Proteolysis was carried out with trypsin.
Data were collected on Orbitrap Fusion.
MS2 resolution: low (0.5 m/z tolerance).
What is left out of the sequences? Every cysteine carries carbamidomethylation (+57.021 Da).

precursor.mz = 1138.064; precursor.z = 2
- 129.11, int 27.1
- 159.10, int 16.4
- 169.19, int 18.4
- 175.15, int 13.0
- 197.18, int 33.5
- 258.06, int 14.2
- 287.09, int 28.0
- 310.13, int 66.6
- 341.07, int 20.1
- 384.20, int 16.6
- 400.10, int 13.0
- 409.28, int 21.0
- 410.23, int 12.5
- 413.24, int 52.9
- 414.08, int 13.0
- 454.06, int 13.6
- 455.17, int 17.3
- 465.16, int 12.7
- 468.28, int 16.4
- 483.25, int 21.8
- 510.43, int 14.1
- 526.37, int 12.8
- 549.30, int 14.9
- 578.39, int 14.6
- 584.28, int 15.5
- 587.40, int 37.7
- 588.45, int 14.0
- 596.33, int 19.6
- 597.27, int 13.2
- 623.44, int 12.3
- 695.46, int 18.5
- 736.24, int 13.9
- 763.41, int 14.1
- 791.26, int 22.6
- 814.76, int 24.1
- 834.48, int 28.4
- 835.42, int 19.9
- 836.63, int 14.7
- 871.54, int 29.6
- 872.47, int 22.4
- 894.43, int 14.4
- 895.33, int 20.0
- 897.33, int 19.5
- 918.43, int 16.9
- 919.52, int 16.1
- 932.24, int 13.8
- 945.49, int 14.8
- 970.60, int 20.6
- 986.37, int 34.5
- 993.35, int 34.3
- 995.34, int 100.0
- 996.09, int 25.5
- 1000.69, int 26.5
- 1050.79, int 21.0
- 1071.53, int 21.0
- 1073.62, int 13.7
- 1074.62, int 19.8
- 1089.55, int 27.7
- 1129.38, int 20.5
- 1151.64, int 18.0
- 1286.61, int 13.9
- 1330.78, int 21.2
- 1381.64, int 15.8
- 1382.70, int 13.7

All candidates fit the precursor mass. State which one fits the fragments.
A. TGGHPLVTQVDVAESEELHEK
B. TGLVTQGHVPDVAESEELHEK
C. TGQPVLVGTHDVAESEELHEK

Choose C, TGQPVLVGTHDVAESEELHEK. Ion matches (b and y): 8 for A, 8 for B and 15 for C.

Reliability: confident
Ion assignments:
413.24 y3
526.37 y4
871.54 y7
1071.53 y9
995.34 y18^2
159.10 b2
287.09 b3
384.20 b4
483.25 b5
596.33 b6
695.46 b7
129.11 y1-H2O
986.37 y18-H2O^2
465.16 b5-H2O
578.39 b6-H2O
455.17 a5
1000.69 y8 or b19^2
1129.38 parent-H2O^2
414.08 y3 M+1